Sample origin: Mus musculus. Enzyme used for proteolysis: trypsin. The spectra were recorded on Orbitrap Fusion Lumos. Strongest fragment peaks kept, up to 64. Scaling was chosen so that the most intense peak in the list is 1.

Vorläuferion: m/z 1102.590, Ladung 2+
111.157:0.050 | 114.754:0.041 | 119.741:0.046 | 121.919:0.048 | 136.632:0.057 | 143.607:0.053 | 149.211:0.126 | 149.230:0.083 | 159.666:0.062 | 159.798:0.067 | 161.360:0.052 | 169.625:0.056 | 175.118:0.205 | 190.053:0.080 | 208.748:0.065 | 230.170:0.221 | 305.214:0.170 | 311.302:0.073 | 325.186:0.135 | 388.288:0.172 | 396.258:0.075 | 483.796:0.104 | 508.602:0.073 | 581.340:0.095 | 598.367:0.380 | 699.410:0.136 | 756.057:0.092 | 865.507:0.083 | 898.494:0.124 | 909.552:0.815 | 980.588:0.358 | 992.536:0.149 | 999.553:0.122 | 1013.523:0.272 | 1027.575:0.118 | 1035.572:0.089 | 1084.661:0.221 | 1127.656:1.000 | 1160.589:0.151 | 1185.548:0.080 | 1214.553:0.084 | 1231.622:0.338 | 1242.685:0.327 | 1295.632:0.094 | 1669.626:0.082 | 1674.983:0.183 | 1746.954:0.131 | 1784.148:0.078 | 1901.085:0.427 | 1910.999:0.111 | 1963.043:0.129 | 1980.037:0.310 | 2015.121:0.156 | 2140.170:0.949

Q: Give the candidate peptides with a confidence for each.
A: [+42.0106]-M[+15.9949]NPEK[+304.2071]DFAPLTPNIVR - very high

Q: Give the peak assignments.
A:
y1 175.118
b1 190.053
whole tag 305.214
int. PNI 325.186
y5-NH3 581.340
y5 598.367
y6 699.410
b5-CH4SO 898.494
y8 909.552
y9 980.588
int. PEK[+304.2071]DFA 992.536
y15-NH3++ 999.553
b6-CH4SO 1013.523
y10 1127.656
b7-CH4SO 1160.589
b8-CH4SO 1231.622
y11 1242.685
b8 1295.632
y12 1674.983
y14 1901.085
y15 2015.121

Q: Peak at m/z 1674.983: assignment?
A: That peak, m/z 1674.983, is y12: the last 12 residues (KDFAPLTPNIVR), charge 1+.